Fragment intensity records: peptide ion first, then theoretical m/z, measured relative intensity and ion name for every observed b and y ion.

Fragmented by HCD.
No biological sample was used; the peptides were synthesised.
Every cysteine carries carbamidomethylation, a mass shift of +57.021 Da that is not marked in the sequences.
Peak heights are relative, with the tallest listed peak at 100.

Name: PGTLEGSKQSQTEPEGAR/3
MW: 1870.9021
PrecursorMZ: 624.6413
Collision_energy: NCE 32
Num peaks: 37
155.0815 25 b2
175.1190 7 y1
256.1292 33 b3
265.1401 14 y5++
303.1775 16 y3
369.2133 9 b4
432.2201 6 y4
449.7351 3 b9++
493.2511 4 b10++
498.2558 13 b5
529.2729 100 y5
551.7598 1 y10++
555.2773 3 b6
557.2804 3 b11++
607.8042 3 b12++
615.8073 11 y11++
642.3093 4 b7
658.3155 24 y6
659.3233 12 y12++
672.3255 5 b13++
687.8340 34 y13++
752.3553 34 y14++
759.3632 45 y7
770.4043 7 b8
808.8973 23 y15++
859.4212 19 y16++
887.4218 12 y8
887.9319 43 y17++
898.4629 3 b9
974.4537 32 y9
985.4949 2 b10
1102.5123 14 y10
1113.5535 1 b11
1230.6073 2 y11
1343.6438 1 b13
1374.6608 2 y13
1503.7034 1 y14

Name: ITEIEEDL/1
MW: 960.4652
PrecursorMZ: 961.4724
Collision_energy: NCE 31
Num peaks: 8
132.1019 6 y1
215.1390 50 b2
247.1288 15 y2
344.1816 100 b3
457.2657 25 b4
586.3083 19 b5
715.3509 8 b6
830.3778 8 b7

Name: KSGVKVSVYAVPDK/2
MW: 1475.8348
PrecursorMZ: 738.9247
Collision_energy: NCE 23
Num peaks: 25
147.1128 7 y1
216.1343 2 b2
262.1397 3 y2
359.1925 100 y3
372.2242 6 b4
458.2609 4 y4
500.3191 4 b5
510.2979 3 b10++
529.2980 2 y5
559.8320 5 b11++
599.3875 4 b6
608.3585 2 b12++
631.3611 3 y12++
665.8719 11 b13++
674.8772 41 y13++
692.3614 3 y6
785.4880 4 b8
878.4618 7 y8
948.5513 3 b9
977.5302 6 y9
1019.5884 6 b10
1105.6252 6 y10
1118.6569 66 b11
1330.7366 2 b13
1348.7471 5 y13

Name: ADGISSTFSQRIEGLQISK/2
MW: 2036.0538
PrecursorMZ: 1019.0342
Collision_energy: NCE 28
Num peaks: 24
147.1128 5 y1
234.1448 30 y2
244.0928 9 b3
347.2289 19 y3
357.1768 5 b4
475.2875 17 y4
645.3930 21 y6
753.9174 5 y13++
774.4356 4 y7
781.8941 3 b15++
840.9494 18 y15++
845.9234 20 b16++
902.4654 12 b17++
926.0021 100 y17++
945.9814 7 b18++
1150.5487 4 b11
1263.6328 11 b12
1392.6754 19 b13
1405.7798 8 y12
1449.6969 3 b14
1506.8275 4 y13
1562.7809 10 b15
1680.8915 4 y15
1803.9236 3 b17

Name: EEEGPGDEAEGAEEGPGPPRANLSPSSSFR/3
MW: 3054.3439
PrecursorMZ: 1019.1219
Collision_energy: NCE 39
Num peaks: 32
175.1190 51 y1
259.0925 29 b2
322.1874 11 y2
388.1351 3 b3
409.2194 8 y3
445.1565 2 b4
496.2514 7 y4
583.2834 3 y5
599.2308 8 b6
659.8467 5 y12++
680.3362 37 y6
708.3731 23 y13++
736.8839 6 y14++
767.3682 25 y7
785.4102 29 y15++
813.9210 100 y16++
878.4423 40 y17++
880.4523 11 y8
942.9636 18 y18++
978.4821 15 y19++
994.4952 11 y9
1006.9929 74 y20++
1065.5323 18 y10
1071.5142 28 y21++
1107.0327 41 y22++
1171.5540 22 y23++
1229.0675 9 y24++
1257.5782 12 y25++
1306.1046 8 y26++
1334.6154 7 y27++
1415.7390 1 y13
1472.7605 1 y14

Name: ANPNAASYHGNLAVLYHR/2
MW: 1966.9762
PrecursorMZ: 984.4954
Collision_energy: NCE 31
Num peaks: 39
175.1190 32 y1
186.0873 17 b2
283.1401 48 b3
312.1779 20 y2
397.1830 8 b4
468.2201 17 b5
475.2412 26 y3
539.2573 8 b6
588.3253 31 y4
590.3227 14 y10++
626.2892 5 b7
671.8544 4 y11++
687.3937 18 y5
715.3704 11 y12++
750.8890 13 y13++
758.4308 23 y6
786.4075 14 y14++
789.3526 4 b8
843.4290 6 y15++
871.5148 12 y7
891.9553 100 y16++
926.4115 8 b9
948.9768 5 y17++
983.4330 3 b10
985.5578 13 y8
1042.5792 86 y9
1179.6382 78 y10
1210.5599 5 b12
1281.5970 5 b13
1342.7015 32 y11
1380.6655 4 b14
1429.7335 43 y12
1493.7495 4 b15
1500.7706 31 y13
1571.8077 13 y14
1656.8129 2 b16
1685.8507 6 y15
1782.9034 3 y16
1793.8718 1 b17

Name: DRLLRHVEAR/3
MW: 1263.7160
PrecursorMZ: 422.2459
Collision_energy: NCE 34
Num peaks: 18
175.1190 100 y1
237.6372 2 y4++
246.1561 86 y2
272.1353 12 b2
306.1666 33 y5++
327.7059 40 b5++
375.1987 38 y3
385.2194 10 b3
396.2354 16 b6++
440.7592 21 y7++
445.7696 12 b7++
474.2671 36 y4
497.3012 55 y8++
498.3035 16 b4
510.2909 55 b8++
545.8094 14 b9++
611.3260 29 y5
654.4045 3 b5

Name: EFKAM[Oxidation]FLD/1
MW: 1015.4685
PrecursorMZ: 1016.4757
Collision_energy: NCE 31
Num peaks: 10
247.1288 6 y2
277.1183 15 b2
394.1973 12 y3
405.2133 27 b3
476.2504 100 b4
612.2698 7 y5
623.2858 60 b5
740.3647 37 y6
770.3542 35 b6
883.4382 32 b7

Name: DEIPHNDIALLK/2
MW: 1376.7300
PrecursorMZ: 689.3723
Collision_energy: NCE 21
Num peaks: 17
147.1128 3 y1
245.0768 16 b2
260.1969 3 y2
358.1609 9 b3
462.2691 2 y8++
510.7955 100 y9++
557.4021 2 y5
559.7775 1 b10++
567.3375 13 y10++
592.2725 1 b5
631.8588 6 y11++
786.4720 2 y7
821.3424 1 b7
923.5309 2 y8
1020.5837 18 y9
1118.5476 2 b10
1231.6317 2 b11

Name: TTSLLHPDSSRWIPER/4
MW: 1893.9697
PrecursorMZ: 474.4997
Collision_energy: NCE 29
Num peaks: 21
175.1190 3 y1
203.1026 11 b2
401.2143 4 y3
414.8790 17 y10+++
460.5653 23 y11+++
461.2335 6 b12+++
498.2600 10 y12+++
498.9282 2 b13+++
515.7751 17 y8++
535.9547 9 y13+++
564.9654 72 y14+++
573.2885 8 y9++
574.2933 2 b15+++
598.6479 21 y15+++
621.8149 100 y10++
690.3444 35 y11++
691.3466 7 b12++
700.3777 1 y5
746.8864 21 y12++
747.8886 5 b13++
803.4285 2 y13++

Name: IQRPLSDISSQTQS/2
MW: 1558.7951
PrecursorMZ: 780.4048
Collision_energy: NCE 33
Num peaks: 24
106.0499 5 y1
234.1084 25 y2
242.1499 8 b2
335.1561 23 y3
398.2510 38 b3
405.7271 14 b7++
462.2691 11 b8++
463.2147 2 y4
495.3038 1 b4
505.7851 18 b9++
549.3011 5 b10++
550.2467 2 y5
608.3879 12 b5
613.3304 7 b11++
663.8542 12 b12++
695.4199 9 b6
727.8835 2 b13++
810.4468 100 b7
923.5309 53 b8
1010.5629 48 b9
1097.5950 36 b10
1225.6536 45 b11
1318.6598 5 y12
1326.7012 18 b12

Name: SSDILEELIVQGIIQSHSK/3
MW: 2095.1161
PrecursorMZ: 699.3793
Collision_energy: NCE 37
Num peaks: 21
175.0713 27 b2
234.1448 14 y2
290.0983 100 b3
371.2037 19 y3
403.1823 23 b4
458.2358 38 y4
499.2749 3 y9++
516.2664 9 b5
548.8091 3 y10++
586.2944 33 y5
699.3784 56 y6
726.4145 3 y13++
774.3516 10 b7
812.4625 15 y7
869.4839 97 y8
887.4357 4 b8
997.5425 35 y9
1096.6110 85 y10
1209.6949 32 y11
1322.7791 4 y12
1451.8217 4 y13

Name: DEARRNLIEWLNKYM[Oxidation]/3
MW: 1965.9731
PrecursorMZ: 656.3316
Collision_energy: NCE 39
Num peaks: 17
166.0532 97 y1
245.0768 9 b2
314.6617 5 b5++
329.1166 51 y2
371.6832 11 b6++
428.2252 10 b7++
457.2115 11 y3
472.2150 4 b4
484.7672 10 b8++
549.2885 100 b9++
571.2545 8 y4
642.3282 72 b10++
698.8702 59 b11++
755.8917 67 b12++
819.9391 87 b13++
870.4178 5 y6
1097.5698 4 b9